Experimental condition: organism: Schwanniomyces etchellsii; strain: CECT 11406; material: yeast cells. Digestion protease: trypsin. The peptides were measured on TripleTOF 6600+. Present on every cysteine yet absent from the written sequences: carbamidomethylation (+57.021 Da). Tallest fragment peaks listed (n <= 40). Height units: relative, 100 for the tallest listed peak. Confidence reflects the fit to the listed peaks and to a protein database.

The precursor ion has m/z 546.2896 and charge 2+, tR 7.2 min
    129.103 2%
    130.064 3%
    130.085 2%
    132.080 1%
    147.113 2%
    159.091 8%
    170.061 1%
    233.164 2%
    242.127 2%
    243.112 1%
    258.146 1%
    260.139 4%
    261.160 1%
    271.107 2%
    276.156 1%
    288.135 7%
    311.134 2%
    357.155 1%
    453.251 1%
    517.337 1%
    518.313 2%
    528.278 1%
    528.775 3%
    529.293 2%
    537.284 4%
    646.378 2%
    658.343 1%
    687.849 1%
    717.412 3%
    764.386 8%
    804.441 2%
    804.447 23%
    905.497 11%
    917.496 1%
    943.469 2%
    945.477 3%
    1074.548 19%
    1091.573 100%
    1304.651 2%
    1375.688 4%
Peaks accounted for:
m/z 147.113: y1+ +K
m/z 276.156: y2+ +E
m/z 517.337: y4+ +KI
m/z 646.378: y5+ +E
m/z 717.412: y6+ +A
m/z 804.447: y7+ +S
m/z 905.497: y8+ +T
m/z 453.251: y8++
m/z 288.135: b2+ +WT
m/z 945.477: b8+
m/z 129.103: y1-H2O+
m/z 130.085: y1-NH3+
m/z 258.146: y2-H2O+
m/z 357.155: b3-H2O+
m/z 260.139: a2+
m/z 537.284: precursor-H2O++
m/z 1091.573: precursor+
m/z 159.091: imm W
Putative IDs:
1. WTSAEKIEK | secure
Chemical formula: C49H78N12O16
Theoretical neutral mass: 1090.5659 Da
Mass error: -1.1 ppm
Share of listed intensity explained: 73%
Cleavages seen: 7 of 8
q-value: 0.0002
Measured neutral mass: 1090.565 Da
Order not fixed by the main ion series: K6-I7